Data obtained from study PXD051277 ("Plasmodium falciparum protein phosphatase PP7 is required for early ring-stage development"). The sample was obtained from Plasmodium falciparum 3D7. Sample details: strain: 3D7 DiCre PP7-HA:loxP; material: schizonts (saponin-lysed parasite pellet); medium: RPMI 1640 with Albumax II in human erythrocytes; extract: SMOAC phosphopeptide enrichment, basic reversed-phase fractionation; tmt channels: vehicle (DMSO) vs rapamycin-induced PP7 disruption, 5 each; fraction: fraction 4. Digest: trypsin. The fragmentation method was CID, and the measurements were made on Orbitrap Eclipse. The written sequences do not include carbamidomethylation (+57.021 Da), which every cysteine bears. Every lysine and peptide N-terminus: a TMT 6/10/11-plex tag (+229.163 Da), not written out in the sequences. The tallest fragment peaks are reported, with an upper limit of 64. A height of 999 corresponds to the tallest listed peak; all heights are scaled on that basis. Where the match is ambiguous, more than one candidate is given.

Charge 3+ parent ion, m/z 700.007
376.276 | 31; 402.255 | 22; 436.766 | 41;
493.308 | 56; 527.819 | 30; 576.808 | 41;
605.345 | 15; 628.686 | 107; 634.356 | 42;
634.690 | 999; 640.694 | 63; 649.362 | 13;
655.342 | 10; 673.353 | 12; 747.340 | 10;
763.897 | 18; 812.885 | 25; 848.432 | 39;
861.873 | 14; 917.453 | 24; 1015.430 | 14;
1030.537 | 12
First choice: SKES(+79.97)LS(+79.97)GGENDK
P(correct): 0.75
Also possible: S(+79.97)KESLS(+79.97)GGENDK (prob. 0.20)
Positional isomers that this scan does not fully resolve.
Observed mass: 2096.999 Da
Peak assignments (top candidate): y1 376.276, y3 605.345, y6 848.432, y7 1015.430, b3++ 402.255, b9++ 747.340, b11++ 861.873, y7-H3PO4 917.453, y8-H3PO4 1030.537, b4-H3PO4++ 436.766, b5-H3PO4++ 493.308, b6-H3PO4++ 576.808, b11-H3PO4++ 812.885